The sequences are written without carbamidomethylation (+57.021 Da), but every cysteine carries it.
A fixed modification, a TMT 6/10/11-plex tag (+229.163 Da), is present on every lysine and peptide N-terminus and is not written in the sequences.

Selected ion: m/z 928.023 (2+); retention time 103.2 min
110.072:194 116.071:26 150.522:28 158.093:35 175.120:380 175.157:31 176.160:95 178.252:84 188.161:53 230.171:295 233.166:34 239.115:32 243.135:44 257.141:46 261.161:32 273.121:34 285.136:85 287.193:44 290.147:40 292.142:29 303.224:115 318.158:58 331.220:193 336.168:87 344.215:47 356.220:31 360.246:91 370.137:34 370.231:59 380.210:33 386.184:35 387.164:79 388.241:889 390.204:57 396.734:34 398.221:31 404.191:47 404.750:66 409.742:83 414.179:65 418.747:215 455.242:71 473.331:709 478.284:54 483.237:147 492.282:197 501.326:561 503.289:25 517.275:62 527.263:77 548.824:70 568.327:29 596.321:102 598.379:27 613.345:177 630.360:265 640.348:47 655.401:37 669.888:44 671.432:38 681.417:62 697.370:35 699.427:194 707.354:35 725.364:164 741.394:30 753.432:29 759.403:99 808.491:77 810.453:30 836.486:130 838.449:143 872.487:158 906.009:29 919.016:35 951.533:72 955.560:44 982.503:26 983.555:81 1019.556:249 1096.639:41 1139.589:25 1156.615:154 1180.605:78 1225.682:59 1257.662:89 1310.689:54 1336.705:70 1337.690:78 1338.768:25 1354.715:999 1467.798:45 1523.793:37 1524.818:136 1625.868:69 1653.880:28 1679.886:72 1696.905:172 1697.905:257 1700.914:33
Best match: TGIPTHFIELLNDR (confidence 99%)
Explained intensity: 78%
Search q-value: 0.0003
Precursor neutral mass: 1854.031 Da
Order taken from the database: none
Fragment assignments: 175.12: y(1); 290.15: y(2); 404.19: y(3); 517.28: y(4); 630.36: y(5); 759.40: y(6); 872.49: y(7); 1019.56: y(8); 1156.62: y(9); 1257.66: y(10); 1354.72: y(11); 1467.80: y(12); 1524.82: y(13); 331.22: b(1); 388.24: b(2); 501.33: b(3); 598.38: b(4); 699.43: b(5); 836.49: b(6); 983.56: b(7); 492.28: b(7)++; 1096.64: b(8); 548.82: b(8)++; 1225.68: b(9); 613.35: b(9)++; 1338.77: b(10); 669.89: b(10)++; 158.09: y(1)-NH3; 273.12: y(2)-NH3; 386.18: y(3)-H2O; 387.16: y(3)-NH3; 741.39: y(6)-H2O; 1139.59: y(9)-NH3; 1336.71: y(11)-H2O; 1337.69: y(11)-NH3; 370.23: b(2)-H2O; 681.42: b(5)-H2O; 303.22: a(1); 360.25: a(2); 473.33: a(3); 671.43: a(5); 808.49: a(6); 955.56: a(7); 919.02: precursor-H2O++; 233.17: FI-CO internal; 239.12: TH internal; 243.14: IE internal; 257.14: HF-CO internal; 261.16: FI internal; 285.14: HF internal; 318.16: PTH-H2O internal; 336.17: PTH internal; 356.22: IEL internal; 390.20: FIE internal; 398.22: HFI internal; 483.24: PTHF internal; 503.29: FIEL internal; 527.26: HFIE internal; 596.32: PTHFI internal; 725.36: PTHFIE internal; 110.07: immonium H; 230.17: cleaved tag

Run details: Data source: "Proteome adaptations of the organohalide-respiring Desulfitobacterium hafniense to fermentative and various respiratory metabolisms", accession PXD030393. The origin of the sample is Desulfitobacterium hafniense DCB-2. The sample: strain: DCB-2; material: cells; extract: OFF-Gel peptide fraction; fraction: 05. Digested with trypsin. The spectra come from Orbitrap Fusion Lumos, and fragmentation was by HCD.